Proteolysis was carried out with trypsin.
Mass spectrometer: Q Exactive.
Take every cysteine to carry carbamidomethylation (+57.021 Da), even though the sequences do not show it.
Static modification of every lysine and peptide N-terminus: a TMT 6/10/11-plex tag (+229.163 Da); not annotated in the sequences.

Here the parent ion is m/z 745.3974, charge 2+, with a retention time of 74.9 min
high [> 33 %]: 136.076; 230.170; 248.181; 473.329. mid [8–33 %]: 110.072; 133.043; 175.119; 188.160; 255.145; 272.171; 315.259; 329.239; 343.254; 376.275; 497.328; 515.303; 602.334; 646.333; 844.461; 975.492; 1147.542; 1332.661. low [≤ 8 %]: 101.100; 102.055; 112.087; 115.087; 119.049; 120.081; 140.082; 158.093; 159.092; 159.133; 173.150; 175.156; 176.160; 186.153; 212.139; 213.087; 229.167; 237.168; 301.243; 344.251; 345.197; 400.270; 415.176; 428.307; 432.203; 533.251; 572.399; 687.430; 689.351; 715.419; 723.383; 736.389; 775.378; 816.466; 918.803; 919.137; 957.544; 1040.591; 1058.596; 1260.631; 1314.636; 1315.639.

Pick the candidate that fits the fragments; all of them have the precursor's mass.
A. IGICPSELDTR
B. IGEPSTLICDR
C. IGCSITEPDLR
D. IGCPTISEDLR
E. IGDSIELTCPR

Option E: IGDSIELTCPR.

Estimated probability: 99%
Labelled peaks: 102.06 [imm. E]; 112.09 [imm. R-NH3]; 133.04 [imm. C(cam)]; 158.09 [y1-NH3]; 175.12 [y1]; 230.17 [tag ion]; 255.15 [y2-NH3]; 272.17 [y2]; 315.26 [a1]; 343.25 [b1]; 415.18 [y3-NH3]; 432.20 [y3]; 515.30 [b3]; 533.25 [y4]; 602.33 [b4]; 646.33 [y5]; 715.42 [b5]; 736.39 [prec-H2O 2+]; 775.38 [y6]; 816.47 [a6]; 844.46 [b6]; 957.54 [b7]; 975.49 [y8]; 1040.59 [b8-H2O]; 1058.60 [b8]; 1147.54 [y10]